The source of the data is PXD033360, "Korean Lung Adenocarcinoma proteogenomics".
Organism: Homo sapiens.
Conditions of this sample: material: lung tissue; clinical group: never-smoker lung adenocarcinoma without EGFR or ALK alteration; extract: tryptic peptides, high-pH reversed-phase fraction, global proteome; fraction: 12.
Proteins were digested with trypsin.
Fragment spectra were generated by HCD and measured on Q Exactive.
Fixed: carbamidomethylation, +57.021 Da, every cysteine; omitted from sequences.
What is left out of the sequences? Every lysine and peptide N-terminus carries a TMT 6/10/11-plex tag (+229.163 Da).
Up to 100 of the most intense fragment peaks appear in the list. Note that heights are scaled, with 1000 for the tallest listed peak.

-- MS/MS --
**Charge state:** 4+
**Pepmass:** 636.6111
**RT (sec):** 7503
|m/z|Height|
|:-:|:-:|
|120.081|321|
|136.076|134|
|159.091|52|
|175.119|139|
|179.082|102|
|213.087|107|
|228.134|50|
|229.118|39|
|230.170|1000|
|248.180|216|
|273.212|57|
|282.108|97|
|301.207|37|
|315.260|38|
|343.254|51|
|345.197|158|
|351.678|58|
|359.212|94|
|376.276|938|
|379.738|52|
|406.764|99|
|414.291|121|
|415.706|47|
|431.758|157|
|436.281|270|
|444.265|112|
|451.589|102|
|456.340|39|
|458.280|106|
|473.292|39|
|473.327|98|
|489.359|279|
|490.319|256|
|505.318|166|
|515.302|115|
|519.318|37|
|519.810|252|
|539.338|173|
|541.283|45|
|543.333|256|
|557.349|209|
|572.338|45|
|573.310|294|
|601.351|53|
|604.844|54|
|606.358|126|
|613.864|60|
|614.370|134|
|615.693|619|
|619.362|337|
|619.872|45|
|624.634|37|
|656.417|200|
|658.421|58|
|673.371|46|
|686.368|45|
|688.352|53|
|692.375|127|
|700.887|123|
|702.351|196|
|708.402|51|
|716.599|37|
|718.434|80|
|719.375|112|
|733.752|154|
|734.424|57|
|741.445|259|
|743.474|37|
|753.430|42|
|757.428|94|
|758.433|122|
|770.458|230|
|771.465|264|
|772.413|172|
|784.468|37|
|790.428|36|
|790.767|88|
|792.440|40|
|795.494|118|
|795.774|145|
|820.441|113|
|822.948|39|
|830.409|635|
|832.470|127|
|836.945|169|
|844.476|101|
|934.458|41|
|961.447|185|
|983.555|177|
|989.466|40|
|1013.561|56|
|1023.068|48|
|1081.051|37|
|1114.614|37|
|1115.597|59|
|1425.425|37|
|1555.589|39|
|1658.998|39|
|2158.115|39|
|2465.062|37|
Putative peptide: DVLVRW[+31.9898]LQGSQELPREK [90%]
Modifications: dioxidation on W6
Molecular formula: C107[13C]8H189N29[15N]2O33
Precursor mass error: -4.7 ppm
Intensity explained: 34%
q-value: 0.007
Observed mass: 2542.415 Da
Labelled peaks: W immonium = 159.091; whole tag = 230.170; b1 = 345.197; y1 = 376.276; y4++ = 379.738; b5++ = 406.764; y5++ = 436.281; b2 = 444.265; y2 = 505.318; b3-H2O = 539.338; b3 = 557.349; b7++ = 572.338; b4 = 656.417; y10-NH3++ = 692.375; y10++ = 700.887; b10++ = 708.402; y16+++ = 733.752; y4-NH3 = 741.445; y11++ = 757.428; b5-NH3 = 795.494; b12++ = 836.945; b6-NH3 = 1013.561